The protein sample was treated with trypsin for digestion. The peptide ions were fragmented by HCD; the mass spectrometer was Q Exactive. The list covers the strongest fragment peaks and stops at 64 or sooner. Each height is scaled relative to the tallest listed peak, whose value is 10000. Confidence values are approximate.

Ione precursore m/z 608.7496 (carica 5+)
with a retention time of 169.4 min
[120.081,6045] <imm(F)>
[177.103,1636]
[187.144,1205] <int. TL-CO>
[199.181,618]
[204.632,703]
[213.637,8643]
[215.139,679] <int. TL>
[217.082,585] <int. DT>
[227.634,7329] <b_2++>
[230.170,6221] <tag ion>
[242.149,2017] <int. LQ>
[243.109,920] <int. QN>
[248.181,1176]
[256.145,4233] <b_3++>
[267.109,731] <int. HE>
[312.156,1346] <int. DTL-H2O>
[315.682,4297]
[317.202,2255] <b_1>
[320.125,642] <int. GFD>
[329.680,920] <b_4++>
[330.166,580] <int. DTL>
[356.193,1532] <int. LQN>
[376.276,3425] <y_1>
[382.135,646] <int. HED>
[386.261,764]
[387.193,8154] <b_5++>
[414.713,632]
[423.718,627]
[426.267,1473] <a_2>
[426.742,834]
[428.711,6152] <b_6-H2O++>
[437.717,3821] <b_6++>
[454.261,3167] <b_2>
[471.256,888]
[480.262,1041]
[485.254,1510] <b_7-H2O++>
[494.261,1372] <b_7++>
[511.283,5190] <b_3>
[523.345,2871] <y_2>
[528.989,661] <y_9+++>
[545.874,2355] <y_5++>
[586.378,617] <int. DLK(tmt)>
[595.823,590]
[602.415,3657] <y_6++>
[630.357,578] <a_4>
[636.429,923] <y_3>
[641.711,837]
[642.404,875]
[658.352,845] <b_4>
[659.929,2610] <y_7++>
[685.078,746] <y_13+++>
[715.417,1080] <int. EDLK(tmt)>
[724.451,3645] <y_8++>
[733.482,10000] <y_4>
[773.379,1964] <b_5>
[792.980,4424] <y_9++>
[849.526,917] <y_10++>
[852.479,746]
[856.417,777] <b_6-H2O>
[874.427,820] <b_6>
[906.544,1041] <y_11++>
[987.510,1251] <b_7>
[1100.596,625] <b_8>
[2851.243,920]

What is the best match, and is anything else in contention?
{"(tmt)-SHGFDTLLQNLHEDLK(tmt)PLFK(tmt)": "99%"}

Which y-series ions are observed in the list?
y1, y2, y3, y4, y5, y6, y7, y8, y9, y10, y11 and y13.

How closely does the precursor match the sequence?
A theoretical m/z of 608.7505 puts the error at -1.5 ppm.